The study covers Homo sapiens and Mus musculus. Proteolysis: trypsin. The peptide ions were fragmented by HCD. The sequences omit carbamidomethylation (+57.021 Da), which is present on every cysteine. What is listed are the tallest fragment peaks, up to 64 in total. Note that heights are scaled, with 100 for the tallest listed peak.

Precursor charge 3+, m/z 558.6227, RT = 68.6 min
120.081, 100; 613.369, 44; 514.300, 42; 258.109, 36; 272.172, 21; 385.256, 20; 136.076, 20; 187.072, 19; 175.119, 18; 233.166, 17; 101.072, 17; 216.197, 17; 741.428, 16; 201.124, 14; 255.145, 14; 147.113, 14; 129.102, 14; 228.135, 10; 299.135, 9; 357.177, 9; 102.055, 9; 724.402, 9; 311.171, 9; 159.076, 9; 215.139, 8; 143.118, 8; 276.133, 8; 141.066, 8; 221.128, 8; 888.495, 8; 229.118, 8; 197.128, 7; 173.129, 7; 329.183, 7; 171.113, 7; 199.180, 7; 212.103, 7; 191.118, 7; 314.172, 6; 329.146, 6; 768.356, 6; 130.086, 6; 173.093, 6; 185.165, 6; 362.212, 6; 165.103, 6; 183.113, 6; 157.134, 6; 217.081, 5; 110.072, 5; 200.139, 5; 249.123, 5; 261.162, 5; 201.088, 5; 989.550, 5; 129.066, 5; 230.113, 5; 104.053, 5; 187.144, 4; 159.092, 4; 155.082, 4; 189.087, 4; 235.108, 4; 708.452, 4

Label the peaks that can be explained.
y1 +R 175.12; y2 +P 272.17; y3 +L 385.26; y4 +E 514.30; y5 +V 613.37; y6 +Q 741.43; y7 +F 888.50; y8 +T 989.55; b2 +AD 187.07; b3 +A 258.11; b4 +V 357.18; y2-17 255.15; y6-17 724.40; y6-18(2+) 362.21; b8-18 768.36; a2 159.08; a3 230.11; a4 329.18; internal AV-28 143.12; internal AT-18 155.08; internal AV 171.11; internal AT 173.09; internal VQ-28 200.14; internal EA 201.09; internal VE-28 201.12; internal TF-28 221.13; internal VQ 228.14; internal VE 229.12; internal TF 249.12; internal FQ 276.13; internal QEA 329.15; imm(Q) 101.07; imm(E) 102.06; imm(F) 120.08

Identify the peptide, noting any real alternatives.
ADAVQEATFQVELPR (high)

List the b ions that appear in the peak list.
b2, b3 and b4.

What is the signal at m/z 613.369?
The ion y5 accounts for m/z 613.369: the last 5 residues (VELPR), charge 1+.

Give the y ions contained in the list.
y1, y2, y3, y4, y5, y6, y7 and y8.